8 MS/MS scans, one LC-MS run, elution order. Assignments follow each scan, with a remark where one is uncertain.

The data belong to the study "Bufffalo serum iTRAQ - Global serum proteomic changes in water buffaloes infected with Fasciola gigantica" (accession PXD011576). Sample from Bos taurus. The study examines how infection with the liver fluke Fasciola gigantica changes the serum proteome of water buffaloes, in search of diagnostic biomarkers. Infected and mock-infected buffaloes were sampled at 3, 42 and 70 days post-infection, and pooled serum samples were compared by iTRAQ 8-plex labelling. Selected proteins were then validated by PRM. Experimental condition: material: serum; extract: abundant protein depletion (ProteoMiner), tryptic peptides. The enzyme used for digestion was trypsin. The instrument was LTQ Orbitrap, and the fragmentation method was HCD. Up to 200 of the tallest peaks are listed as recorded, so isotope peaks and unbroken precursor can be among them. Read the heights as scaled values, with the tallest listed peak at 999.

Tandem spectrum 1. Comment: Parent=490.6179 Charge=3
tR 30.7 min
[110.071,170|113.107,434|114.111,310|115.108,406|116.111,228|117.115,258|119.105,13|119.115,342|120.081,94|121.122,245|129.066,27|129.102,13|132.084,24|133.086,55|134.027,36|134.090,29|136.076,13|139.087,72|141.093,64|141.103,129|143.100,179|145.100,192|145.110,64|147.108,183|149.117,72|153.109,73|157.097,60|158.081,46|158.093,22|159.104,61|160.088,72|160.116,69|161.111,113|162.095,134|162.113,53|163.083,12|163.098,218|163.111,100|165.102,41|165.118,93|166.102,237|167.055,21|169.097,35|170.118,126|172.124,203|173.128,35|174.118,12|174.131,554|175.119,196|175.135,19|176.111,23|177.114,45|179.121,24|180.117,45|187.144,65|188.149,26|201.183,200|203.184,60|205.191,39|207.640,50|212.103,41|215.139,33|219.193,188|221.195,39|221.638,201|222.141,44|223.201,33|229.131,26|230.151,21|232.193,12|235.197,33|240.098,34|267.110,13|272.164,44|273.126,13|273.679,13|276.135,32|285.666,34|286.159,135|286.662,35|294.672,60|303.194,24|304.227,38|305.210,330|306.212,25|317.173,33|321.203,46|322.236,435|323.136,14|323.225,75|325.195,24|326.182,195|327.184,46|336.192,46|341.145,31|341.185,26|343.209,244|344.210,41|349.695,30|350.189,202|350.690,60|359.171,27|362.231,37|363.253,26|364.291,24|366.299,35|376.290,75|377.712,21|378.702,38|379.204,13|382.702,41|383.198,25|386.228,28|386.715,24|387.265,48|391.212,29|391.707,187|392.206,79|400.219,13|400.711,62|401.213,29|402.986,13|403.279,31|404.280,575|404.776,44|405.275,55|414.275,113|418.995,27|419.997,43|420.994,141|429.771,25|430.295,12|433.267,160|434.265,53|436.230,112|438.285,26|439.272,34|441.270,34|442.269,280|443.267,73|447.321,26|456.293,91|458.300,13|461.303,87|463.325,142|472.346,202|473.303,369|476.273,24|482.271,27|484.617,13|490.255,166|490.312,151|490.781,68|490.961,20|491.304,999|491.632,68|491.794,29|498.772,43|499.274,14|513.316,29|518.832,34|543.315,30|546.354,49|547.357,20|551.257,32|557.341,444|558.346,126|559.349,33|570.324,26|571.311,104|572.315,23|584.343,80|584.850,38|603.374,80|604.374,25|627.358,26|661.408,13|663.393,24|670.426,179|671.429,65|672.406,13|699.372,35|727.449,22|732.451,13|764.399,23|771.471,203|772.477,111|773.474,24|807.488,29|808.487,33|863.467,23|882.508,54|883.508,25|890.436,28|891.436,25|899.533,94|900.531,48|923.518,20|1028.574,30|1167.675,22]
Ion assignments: 175.119 [y1], 343.209 [y3], 456.293 [y4], 557.341 [y5], 670.426 [y6], 771.471 [y7], 899.533 [y8], 1028.574 [y9], 442.269 [b1], 221.638 [b1++], 571.311 [b2], 286.159 [b2++], 699.372 [b3], 350.189 [b3++], 400.711 [b4++], 158.093 [y1-NH3], 229.131 [y2-NH3], 326.182 [y3-NH3], 439.272 [y4-NH3], 882.508 [y8-NH3], 441.270 [y8-H2O++], 341.185 [b3-H2O++], 391.707 [b4-H2O++], 498.772 [b6-H2O++], 414.275 [a1], 543.315 [a2], 484.617 [parent-H2O+++], 110.071 [imm(H)], 305.210 [tag ion], 113.107 [reporter], 114.111 [reporter], 115.108 [reporter], 116.111 [reporter], 117.115 [reporter], 119.105 [reporter], 119.115 [reporter], 121.122 [reporter], 222.141 [b1++ M+1], 286.662 [b2++ M+1], 306.212 [tag ion M+1], 327.184 [y3-NH3 M+1], 344.210 [y3 M+1], 350.690 [b3++ M+1], 392.206 [b4-H2O++ M+1], 401.213 [b4++ M+1], 499.274 [b6-H2O++ M+1], 558.346 [y5 M+1], 559.349 [y5 M+2], 572.315 [b2 M+1], 671.429 [y6 M+1], 772.477 [y7 M+1], 773.474 [y7 M+2], 883.508 [y8-NH3 M+1], 900.531 [y8 M+1]
Top hit: [iTRAQ8plex]-HQ[Deamidated]QTITIPAR
P(correct): 99%
Mass error: +0.9 ppm
Intensity explained: 39%
Bonds covered: 8 of 9
Measured neutral mass: 1468.832 Da
Order taken from the database: P8-A9

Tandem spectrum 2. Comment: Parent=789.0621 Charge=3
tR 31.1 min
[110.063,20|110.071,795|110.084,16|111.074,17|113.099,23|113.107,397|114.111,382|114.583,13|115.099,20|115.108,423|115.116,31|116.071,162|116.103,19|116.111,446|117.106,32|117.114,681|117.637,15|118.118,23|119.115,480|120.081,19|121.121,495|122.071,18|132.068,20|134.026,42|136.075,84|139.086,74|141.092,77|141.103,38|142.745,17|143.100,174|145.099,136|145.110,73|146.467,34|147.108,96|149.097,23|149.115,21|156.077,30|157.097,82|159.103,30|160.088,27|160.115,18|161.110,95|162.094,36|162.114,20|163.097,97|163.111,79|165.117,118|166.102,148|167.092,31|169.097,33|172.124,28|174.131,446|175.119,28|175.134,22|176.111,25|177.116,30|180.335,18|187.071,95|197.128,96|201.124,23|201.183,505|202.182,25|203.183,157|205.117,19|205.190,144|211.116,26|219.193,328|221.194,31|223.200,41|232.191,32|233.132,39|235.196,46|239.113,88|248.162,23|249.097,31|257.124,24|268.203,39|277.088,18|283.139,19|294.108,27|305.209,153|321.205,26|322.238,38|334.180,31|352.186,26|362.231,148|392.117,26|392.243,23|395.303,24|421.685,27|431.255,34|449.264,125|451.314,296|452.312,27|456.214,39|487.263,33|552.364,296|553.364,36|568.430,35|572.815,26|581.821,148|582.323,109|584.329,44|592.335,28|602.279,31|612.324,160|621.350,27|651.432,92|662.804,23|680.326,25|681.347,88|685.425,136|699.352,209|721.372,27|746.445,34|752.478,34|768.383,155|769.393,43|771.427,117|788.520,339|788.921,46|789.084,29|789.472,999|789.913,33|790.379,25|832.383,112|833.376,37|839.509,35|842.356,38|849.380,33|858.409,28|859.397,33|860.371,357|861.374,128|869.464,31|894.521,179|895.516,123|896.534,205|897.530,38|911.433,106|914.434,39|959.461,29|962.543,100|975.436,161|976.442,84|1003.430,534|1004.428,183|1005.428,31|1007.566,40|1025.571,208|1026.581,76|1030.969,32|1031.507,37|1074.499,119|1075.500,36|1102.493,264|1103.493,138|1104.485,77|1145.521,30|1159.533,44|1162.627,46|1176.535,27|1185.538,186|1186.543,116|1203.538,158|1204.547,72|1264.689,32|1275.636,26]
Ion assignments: 451.314 [y1], 552.364 [y2], 651.432 [y3], 752.478 [y4], 839.509 [y5], 896.534 [y6], 1025.571 [y7], 1162.627 [y8], 581.821 [y8++], 362.231 [b1], 449.264 [b2], 612.324 [b3], 699.352 [b4], 860.371 [b5], 1003.430 [b6], 1102.493 [b7], 1203.538 [b8], 1007.566 [y7-H2O], 572.815 [y8-H2O++], 431.255 [b2-H2O], 681.347 [b4-H2O], 842.356 [b5-H2O], 1185.538 [b8-H2O], 584.329 [a3], 975.436 [a6], 1074.499 [a7], 187.071 [int EG], 201.124 [int VT], 211.116 [int TH-CO], 239.113 [int TH], 110.071 [imm(H)], 136.075 [imm(Y)], 305.209 [tag ion], 113.107 [reporter], 114.111 [reporter], 115.108 [reporter], 115.116 [reporter], 116.103 [reporter], 116.111 [reporter], 117.106 [reporter], 117.114 [reporter], 118.118 [reporter], 119.115 [reporter], 121.121 [reporter], 111.074 [imm(H) M+1], 553.364 [y2 M+1], 582.323 [y8++ M+1], 861.374 [b5 M+1], 897.530 [y6 M+1], 976.442 [a6 M+1], 1004.428 [b6 M+1], 1005.428 [b6 M+2], 1026.581 [y7 M+1], 1075.500 [a7 M+1], 1103.493 [b7 M+1], 1186.543 [b8-H2O M+1], 1204.547 [b8 M+1]
Top hit: [+304.2054]-GSYSC[+58.0055]E[+14.0157]VTHEGSTVTK[+304.2054]
P(correct): 40%
Measured neutral mass: 2364.164 Da

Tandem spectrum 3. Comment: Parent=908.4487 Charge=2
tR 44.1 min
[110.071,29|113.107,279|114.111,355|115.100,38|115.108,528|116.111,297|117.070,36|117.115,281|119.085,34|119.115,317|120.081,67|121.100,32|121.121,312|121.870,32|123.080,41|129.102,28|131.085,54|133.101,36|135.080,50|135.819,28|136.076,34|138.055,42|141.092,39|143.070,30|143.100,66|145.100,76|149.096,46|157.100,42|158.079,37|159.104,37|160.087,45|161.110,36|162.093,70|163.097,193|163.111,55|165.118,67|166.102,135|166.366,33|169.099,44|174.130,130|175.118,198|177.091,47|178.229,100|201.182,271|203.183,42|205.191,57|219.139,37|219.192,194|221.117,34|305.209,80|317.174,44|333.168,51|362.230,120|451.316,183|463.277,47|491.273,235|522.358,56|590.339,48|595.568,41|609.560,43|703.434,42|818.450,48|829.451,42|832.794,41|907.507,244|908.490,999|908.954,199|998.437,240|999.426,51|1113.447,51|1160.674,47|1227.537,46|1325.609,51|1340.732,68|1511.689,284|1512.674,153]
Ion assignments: 175.118 [y1], 998.437 [y9], 1113.447 [y10], 1325.609 [y12], 362.230 [b1], 491.273 [b2], 590.339 [b3], 703.434 [b4], 818.450 [b5], 463.277 [a2], 305.209 [tag ion], 113.107 [reporter], 114.111 [reporter], 115.108 [reporter], 116.111 [reporter], 117.115 [reporter], 119.115 [reporter], 121.121 [reporter]
Top hit: [+304.2054]-GEVLDNSFTGGVC[+58.0055]R
P(correct): 60%
Measured neutral mass: 1814.883 Da

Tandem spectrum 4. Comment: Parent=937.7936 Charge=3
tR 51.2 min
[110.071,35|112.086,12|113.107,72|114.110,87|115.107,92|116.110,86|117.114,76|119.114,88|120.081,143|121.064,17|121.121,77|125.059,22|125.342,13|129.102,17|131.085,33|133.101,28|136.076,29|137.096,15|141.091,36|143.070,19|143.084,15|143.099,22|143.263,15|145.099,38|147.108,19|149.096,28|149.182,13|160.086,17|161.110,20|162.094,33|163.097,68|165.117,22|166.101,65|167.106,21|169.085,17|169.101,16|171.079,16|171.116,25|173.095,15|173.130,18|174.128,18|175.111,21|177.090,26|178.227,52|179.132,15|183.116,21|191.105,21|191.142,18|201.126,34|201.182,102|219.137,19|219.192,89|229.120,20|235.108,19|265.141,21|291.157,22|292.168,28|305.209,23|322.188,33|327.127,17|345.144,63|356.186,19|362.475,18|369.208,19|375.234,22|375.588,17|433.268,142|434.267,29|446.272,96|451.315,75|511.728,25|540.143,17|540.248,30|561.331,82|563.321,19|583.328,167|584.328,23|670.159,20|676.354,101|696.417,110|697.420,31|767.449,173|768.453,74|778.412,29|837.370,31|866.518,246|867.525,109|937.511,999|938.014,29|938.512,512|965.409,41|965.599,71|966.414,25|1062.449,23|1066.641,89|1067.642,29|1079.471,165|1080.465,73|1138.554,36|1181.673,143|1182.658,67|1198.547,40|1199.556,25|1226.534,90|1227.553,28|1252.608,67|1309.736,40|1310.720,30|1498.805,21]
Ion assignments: 375.234 [y3], 446.272 [y4], 583.328 [y5], 292.168 [y5++], 696.417 [y6], 767.449 [y7], 866.518 [y8], 965.599 [y9], 1066.641 [y10], 1181.673 [y11], 1309.736 [y12], 433.268 [b1], 561.331 [b2], 676.354 [b3], 837.370 [b4], 1079.471 [b7], 1226.534 [b8], 1062.449 [b7-NH3], 1198.547 [a8], 235.108 [int FS], 322.188 [int ALH], 110.071 [imm(H)], 112.086 [imm(R-NH3)], 113.107 [reporter], 114.110 [reporter], 115.107 [reporter], 116.110 [reporter], 117.114 [reporter], 119.114 [reporter], 121.121 [reporter], 434.267 [b1 M+1], 584.328 [y5 M+1], 697.420 [y6 M+1], 768.453 [y7 M+1], 867.525 [y8 M+1], 1067.642 [y10 M+1], 1080.465 [b7 M+1], 1199.556 [a8 M+1]
Top hit: [+304.2054]-QQN[+0.9840]C[+58.0055]QGGFSSTQDTVVALHALSR picked at isotope +1
P(correct): 90%
Measured neutral mass: 2810.359 Da (M+1 peak)

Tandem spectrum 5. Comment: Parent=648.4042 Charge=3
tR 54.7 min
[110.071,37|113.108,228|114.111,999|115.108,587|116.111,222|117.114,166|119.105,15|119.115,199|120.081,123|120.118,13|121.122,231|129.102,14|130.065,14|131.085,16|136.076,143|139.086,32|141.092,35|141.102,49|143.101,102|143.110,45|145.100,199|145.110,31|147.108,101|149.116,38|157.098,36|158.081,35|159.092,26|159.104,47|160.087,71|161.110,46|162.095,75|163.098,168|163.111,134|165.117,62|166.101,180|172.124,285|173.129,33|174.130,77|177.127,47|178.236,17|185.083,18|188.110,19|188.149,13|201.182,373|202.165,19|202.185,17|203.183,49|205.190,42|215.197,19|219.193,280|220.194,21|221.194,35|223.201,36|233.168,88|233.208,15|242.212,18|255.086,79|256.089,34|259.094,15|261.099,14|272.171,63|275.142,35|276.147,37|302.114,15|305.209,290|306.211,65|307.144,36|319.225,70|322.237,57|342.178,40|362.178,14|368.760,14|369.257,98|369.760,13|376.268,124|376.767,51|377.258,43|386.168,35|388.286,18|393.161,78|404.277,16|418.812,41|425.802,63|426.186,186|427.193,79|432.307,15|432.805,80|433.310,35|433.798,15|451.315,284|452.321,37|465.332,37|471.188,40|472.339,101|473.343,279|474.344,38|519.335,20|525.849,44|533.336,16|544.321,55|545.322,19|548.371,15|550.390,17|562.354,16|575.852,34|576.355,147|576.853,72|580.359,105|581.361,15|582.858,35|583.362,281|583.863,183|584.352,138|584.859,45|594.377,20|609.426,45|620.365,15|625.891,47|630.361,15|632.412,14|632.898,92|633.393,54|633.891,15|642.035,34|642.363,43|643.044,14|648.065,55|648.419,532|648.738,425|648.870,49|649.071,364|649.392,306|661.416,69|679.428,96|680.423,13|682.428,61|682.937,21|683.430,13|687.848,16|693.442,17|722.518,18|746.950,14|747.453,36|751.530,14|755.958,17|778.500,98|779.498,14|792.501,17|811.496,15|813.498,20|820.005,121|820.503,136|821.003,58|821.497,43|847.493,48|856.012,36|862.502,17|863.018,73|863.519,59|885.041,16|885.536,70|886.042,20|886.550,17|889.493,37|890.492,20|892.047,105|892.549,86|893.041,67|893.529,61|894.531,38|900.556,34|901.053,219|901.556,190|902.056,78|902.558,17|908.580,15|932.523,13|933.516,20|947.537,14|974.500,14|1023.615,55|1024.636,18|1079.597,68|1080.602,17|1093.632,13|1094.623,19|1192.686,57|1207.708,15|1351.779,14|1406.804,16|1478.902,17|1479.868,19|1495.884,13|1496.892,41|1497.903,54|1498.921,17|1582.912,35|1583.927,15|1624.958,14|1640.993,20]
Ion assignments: none
Top hit: no confident match
Measured neutral mass: 1942.191 Da

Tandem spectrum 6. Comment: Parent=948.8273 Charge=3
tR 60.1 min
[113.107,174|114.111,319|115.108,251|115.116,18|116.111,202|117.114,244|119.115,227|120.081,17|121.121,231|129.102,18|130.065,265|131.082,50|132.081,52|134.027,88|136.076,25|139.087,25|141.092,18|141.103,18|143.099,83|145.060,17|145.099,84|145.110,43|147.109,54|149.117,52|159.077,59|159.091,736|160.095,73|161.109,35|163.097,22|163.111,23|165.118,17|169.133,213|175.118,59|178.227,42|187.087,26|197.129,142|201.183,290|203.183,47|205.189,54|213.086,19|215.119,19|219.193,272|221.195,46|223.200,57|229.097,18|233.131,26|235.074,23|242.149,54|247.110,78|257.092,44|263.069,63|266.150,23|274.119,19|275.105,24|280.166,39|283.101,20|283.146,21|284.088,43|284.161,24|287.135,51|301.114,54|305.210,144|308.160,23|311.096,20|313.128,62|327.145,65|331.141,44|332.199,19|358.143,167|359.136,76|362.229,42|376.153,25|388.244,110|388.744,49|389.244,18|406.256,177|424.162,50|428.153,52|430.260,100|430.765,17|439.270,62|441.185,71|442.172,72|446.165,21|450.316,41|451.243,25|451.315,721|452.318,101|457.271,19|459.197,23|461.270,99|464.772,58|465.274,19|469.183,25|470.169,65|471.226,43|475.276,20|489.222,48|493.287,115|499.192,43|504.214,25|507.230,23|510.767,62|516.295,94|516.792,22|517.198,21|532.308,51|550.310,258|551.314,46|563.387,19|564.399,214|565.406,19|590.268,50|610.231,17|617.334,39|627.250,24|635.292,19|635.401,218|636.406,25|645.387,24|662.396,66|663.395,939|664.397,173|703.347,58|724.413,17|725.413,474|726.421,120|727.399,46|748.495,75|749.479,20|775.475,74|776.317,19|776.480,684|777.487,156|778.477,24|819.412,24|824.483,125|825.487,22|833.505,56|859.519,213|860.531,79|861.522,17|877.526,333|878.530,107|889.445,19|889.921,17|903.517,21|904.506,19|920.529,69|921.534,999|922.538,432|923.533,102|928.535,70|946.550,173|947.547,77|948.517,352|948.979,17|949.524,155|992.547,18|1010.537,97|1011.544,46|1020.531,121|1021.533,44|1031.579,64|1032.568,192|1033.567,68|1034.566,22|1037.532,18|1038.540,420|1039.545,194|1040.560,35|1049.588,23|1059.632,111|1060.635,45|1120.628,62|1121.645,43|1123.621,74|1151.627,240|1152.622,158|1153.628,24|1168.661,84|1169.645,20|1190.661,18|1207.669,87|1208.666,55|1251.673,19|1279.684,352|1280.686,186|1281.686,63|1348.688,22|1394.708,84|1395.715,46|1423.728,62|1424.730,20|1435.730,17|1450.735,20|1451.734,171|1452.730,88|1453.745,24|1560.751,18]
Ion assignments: 451.315 [y1], 564.399 [y2], 725.413 [y3], 824.483 [y4], 921.534 [y5], 461.270 [y5++], 1049.588 [y6], 1120.628 [y7], 1207.669 [y8], 406.256 [b1], 493.287 [b2], 550.310 [b3], 663.395 [b4], 776.480 [b5], 877.526 [b6], 1038.540 [b7], 1151.627 [b8], 1279.684 [b9], 1394.708 [b10], 1451.734 [b11], 904.506 [y5-NH3], 1032.568 [y6-NH3], 475.276 [b2-H2O], 645.387 [b4-H2O], 859.519 [b6-H2O], 1020.531 [b7-H2O], 635.401 [a4], 1123.621 [a8], 1423.728 [a11], 131.082 [int SA-CO], 145.060 [int SG], 159.077 [int SA], 169.133 [int PV-CO], 197.129 [int PV], 235.074 [int TC[+58.0055]-CO], 242.149 [int LQ], 247.110 [int C[+58.0055]L-CO], 263.069 [int TC[+58.0055]], 274.119 [int WS], 275.105 [int C[+58.0055]L], 287.135 [int SAQ], 301.114 [int QN[+0.9840]G], 313.128 [int GWS-H2O], 331.141 [int GWS], 358.143 [int PVC[+58.0055]], 359.136 [int N[+0.9840]GW], 376.153 [int ITC[+58.0055]], 446.165 [int N[+0.9840]GWS], 471.226 [int PVC[+58.0055]I], 504.214 [int TC[+58.0055]LQ], 159.091 [imm(W)], 305.210 [tag ion], 113.107 [reporter], 114.111 [reporter], 115.108 [reporter], 115.116 [reporter], 116.111 [reporter], 117.114 [reporter], 119.115 [reporter], 121.121 [reporter], 160.095 [imm(W) M+1], 452.318 [y1 M+1], 551.314 [b3 M+1], 565.406 [y2 M+1], 636.406 [a4 M+1], 664.397 [b4 M+1], 726.421 [y3 M+1], 777.487 [b5 M+1], 825.487 [y4 M+1], 878.530 [b6 M+1], 922.538 [y5 M+1], 1021.533 [b7-H2O M+1], 1033.567 [y6-NH3 M+1], 1034.566 [y6-NH3 M+2], 1039.545 [b7 M+1], 1152.622 [b8 M+1], 1153.628 [b8 M+2], 1208.666 [y8 M+1], 1280.686 [b9 M+1], 1281.686 [b9 M+2], 1395.715 [b10 M+1], 1424.730 [a11 M+1], 1452.730 [b11 M+1], 1453.745 [b11 M+2]
Top hit: [+304.2054]-TSGLITC[+58.0055]LQN[+0.9840]GWSAQPVC[+58.0055]IK[+304.2054]
P(correct): 90%
Measured neutral mass: 2843.460 Da

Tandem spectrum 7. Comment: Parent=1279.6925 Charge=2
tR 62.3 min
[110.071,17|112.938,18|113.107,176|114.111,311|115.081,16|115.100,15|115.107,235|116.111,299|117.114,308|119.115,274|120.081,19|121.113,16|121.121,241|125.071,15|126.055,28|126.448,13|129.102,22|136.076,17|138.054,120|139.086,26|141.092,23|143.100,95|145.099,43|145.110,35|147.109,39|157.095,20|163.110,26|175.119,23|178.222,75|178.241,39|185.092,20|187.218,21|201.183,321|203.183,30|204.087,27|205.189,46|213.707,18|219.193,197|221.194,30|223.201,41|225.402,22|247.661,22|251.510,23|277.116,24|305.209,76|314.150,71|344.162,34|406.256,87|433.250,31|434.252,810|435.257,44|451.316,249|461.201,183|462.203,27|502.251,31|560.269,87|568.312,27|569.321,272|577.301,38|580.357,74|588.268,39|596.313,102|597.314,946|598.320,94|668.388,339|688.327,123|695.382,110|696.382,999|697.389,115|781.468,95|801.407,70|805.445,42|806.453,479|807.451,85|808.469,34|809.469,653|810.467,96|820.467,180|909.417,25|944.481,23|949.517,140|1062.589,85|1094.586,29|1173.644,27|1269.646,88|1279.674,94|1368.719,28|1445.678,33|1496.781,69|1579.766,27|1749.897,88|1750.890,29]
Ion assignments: 451.316 [y1], 580.357 [y2], 806.453 [y4], 949.517 [y5], 1062.589 [y6], 1749.897 [y12], 434.252 [b1], 597.314 [b2], 696.382 [b3], 809.469 [b4], 1269.646 [b8], 1368.719 [b9], 1496.781 [b10], 406.256 [a1], 569.321 [a2], 668.388 [a3], 781.468 [a4], 157.095 [int PS-CO], 185.092 [int PS], 277.116 [int FE], 461.201 [int PSFE], 560.269 [int PSFEV], 688.327 [int PSFEVQ], 136.076 [imm(Y)], 305.209 [tag ion], 113.107 [reporter], 114.111 [reporter], 115.107 [reporter], 116.111 [reporter], 117.114 [reporter], 119.115 [reporter], 121.113 [reporter], 121.121 [reporter], 435.257 [b1 M+1], 462.203 [int PSFE M+1], 598.320 [b2 M+1], 697.389 [b3 M+1], 807.451 [y4 M+1], 810.467 [b4 M+1], 1750.890 [y12 M+1]
Top hit: [iTRAQ8plex]-EYVLPSFEVQLE[Methyl]PEEK[iTRAQ8plex]
P(correct): 75%
Alternatives: [iTRAQ8plex]-EYVLPSFEVQLEPE[Methyl]EK[iTRAQ8plex] [10%]
The fragments leave the site open.
Measured neutral mass: 2557.370 Da

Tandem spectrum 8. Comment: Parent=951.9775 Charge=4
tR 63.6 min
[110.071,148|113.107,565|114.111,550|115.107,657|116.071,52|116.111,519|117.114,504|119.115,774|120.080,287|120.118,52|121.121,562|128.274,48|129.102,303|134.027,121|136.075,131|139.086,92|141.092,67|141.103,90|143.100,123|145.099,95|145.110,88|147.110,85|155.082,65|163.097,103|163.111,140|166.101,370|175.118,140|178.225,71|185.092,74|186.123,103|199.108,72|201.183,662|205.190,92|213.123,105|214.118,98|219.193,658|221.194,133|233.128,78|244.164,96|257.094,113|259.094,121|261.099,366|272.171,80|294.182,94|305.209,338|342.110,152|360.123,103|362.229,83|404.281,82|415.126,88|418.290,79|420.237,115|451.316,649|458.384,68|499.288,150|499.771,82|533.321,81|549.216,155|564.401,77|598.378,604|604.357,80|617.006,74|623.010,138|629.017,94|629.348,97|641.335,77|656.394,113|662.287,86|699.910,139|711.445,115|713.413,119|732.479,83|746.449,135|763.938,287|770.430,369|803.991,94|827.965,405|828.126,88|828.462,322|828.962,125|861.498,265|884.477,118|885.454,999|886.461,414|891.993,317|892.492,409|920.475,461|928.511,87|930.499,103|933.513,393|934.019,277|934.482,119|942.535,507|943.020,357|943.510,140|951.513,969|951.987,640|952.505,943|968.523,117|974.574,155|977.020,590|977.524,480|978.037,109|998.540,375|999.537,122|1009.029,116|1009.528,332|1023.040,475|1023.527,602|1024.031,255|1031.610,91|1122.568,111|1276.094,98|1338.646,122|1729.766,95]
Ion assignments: 451.316 [y1], 598.378 [y2], 713.413 [y3], 770.430 [y4], 885.454 [y5], 998.540 [y6], 499.771 [y6++], 362.229 [b1], 499.288 [b2], 711.445 [b4], 656.394 [b9++], 699.910 [b10++], 763.938 [b11++], 827.965 [b12++], 891.993 [b13++], 942.535 [b14++], 1023.040 [b15++], 933.513 [b14-H2O++], 1338.646 [b21-NH3++], 342.110 [int TC[+58.0055]P-H2O], 360.123 [int TC[+58.0055]P], 110.071 [imm(H)], 305.209 [tag ion], 113.107 [reporter], 114.111 [reporter], 115.107 [reporter], 116.111 [reporter], 117.114 [reporter], 119.115 [reporter], 120.118 [reporter], 121.121 [reporter], 828.462 [b12++ M+1], 828.962 [b12++ M+2], 886.461 [y5 M+1], 892.492 [b13++ M+1], 934.019 [b14-H2O++ M+1], 999.537 [y6 M+1]
Top hit: [+304.2054]-GHVLFRPTVSQQQTC[+58.0055]PTC[+58.0055]STTLLN[+0.9840]GDFK[+304.2054] picked at isotope +1
P(correct): 90%
Measured neutral mass: 3803.881 Da (M+1 peak)